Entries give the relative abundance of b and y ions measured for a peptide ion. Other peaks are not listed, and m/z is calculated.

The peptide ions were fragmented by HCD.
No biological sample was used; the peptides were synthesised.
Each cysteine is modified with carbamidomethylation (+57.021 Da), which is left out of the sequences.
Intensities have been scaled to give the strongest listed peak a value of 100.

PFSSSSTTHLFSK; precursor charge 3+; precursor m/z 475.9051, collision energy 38
147.113 80 y1
234.145 100 y2
245.128 51 b2
316.182 13 y5^2+
332.160 19 b3
366.706 7 y6^2+
381.213 70 y3
460.745 13 y8^2+
466.709 9 b9^2+
494.297 55 y4
504.261 17 y9^2+
591.293 9 y11^2+
631.356 42 y5
732.404 38 y6
833.452 33 y7
920.484 31 y8
1007.516 31 y9
1094.548 15 y10
1181.580 10 y11

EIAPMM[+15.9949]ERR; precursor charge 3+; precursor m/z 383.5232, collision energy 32
166.114 14 y2^2+
175.119 56 y1
230.635 4 y3^2+
243.134 4 b2
304.153 10 y4^2+
331.220 29 y2
369.673 58 y5^2+
418.199 100 y6^2+
453.718 52 y7^2+
460.263 4 y3
510.260 3 y8^2+
607.298 2 y4
738.339 2 y5

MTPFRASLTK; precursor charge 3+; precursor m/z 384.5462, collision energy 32
147.113 100 y1
233.095 21 b2
248.160 37 y2
361.245 4 y3
411.745 24 y7^2+
448.277 8 y4
460.272 87 y8^2+
510.795 13 y9^2+
519.314 7 y5
822.483 15 y7

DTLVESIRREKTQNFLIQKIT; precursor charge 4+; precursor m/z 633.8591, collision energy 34
120.066 39 y1
217.082 100 b2
233.150 31 y2
301.697 12 y5^2+
330.166 25 b3
358.239 3 y6^2+
361.245 58 y3
429.234 7 b4
489.303 35 y4
519.618 3 b13^3+
557.632 8 b14^3+
602.387 56 y5
606.655 12 b15^3+
644.350 10 b16^3+
664.370 5 b11^2+
682.044 4 b17^3+
714.894 2 b12^2+
715.471 22 y6
724.731 5 b18^3+
735.090 5 y18^3+
767.429 10 b19^3+
772.785 9 y19^3+
778.923 36 b13^2+
805.124 5 b20^3+
835.945 47 b14^2+
909.479 37 b15^2+
966.021 59 b16^2+
988.076 3 y16^2+
1022.563 37 b17^2+
1086.592 28 b18^2+

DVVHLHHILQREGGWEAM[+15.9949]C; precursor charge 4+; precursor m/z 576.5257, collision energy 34
179.048 100 y1
215.103 17 b2
226.119 1 b4^2+
314.171 2 b3
326.084 11 y2
351.190 1 b6^2+
397.121 1 y3
419.720 13 b7^2+
451.230 9 b4
476.262 5 b8^2+
493.272 1 b12^3+
512.279 1 b13^3+
531.287 2 b14^3+
532.804 2 b9^2+
564.314 8 b5
593.313 6 b15^3+
596.833 1 b10^2+
636.327 19 b16^3+
660.006 7 b17^3+
674.883 1 b11^2+
701.373 7 b6
739.405 1 b12^2+
767.916 1 b13^2+
796.426 5 b14^2+
838.432 4 b7
889.466 9 b15^2+
953.987 16 b16^2+
989.506 7 b17^2+

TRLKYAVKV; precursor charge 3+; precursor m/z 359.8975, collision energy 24
118.086 29 y1
208.647 3 y4^2+
246.181 43 y2
250.171 13 b4^2+
258.156 27 b2
290.179 34 y5^2+
331.703 49 b5^2+
345.250 23 y3
354.226 100 y6^2+
367.221 18 b6^2+
371.240 28 b3
410.768 2 y7^2+
416.287 66 y4
416.756 21 b7^2+
480.803 60 b8^2+
488.819 3 y8^2+
499.335 98 b4
579.350 45 y5
662.398 6 b5
733.436 13 b6
832.504 31 b7